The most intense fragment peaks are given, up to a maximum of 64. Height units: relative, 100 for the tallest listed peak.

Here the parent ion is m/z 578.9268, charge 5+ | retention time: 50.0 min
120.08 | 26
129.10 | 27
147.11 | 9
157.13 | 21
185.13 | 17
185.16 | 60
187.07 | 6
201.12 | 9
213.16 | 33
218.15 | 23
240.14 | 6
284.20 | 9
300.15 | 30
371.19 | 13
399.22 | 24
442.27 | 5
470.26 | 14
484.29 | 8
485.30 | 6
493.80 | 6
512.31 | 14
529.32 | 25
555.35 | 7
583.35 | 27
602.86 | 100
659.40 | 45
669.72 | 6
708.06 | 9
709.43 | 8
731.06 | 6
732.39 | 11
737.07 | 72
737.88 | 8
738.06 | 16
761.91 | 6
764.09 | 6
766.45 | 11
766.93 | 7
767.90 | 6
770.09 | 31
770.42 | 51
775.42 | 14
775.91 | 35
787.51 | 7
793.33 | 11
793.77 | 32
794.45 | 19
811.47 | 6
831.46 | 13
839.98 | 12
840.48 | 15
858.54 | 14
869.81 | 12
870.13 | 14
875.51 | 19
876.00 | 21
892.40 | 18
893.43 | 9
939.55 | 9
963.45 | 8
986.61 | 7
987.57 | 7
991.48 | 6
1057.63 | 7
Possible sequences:
1. VLADLAVSDEKAFDVIFAQAKKAIEAK (0.99)
Mods: none; Error: +4.3 ppm; Explained intensity: 77%; Organism: Akkermansia muciniphila; Residues the ladder does not order: V1-L2, V15-I16, K22-E25
Labelled peaks:
602.86	y11^2
737.07	y20^3
185.16	a2
770.42	y21^3+i
659.40	y6
213.16	b2
793.77	y22^3
770.09	y21^3
300.15	LAD internal
583.35	b6
129.10	y1-H2O
120.08	immonium F
529.32	y10^2
399.22	b4
218.15	y2
157.13	LA-CO internal
875.51	y16^2
185.13	LA internal
840.48	y15^2+i
858.54	y8
512.31	b5
371.19	ADLA internal
831.46	y23^3
839.98	y15^2
869.81	y24^3
766.45	y14^2
147.11	y1
284.20	b3
939.55	y17^2
708.06	y19^3
201.12	y2-NH3
737.88	b14^2
986.61	y9
787.51	y7
555.35	a6
1057.63	y10
669.72	y18^3
187.07	AD internal
493.80	y9^2
442.27	y4-H2O

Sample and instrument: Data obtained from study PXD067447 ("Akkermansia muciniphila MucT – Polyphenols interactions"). Material from Akkermansia muciniphila ATCC BAA-835 was analysed. Proteins were proteolysed with trypsin. Which instrument and fragmentation? Orbitrap Exploris 480 and HCD.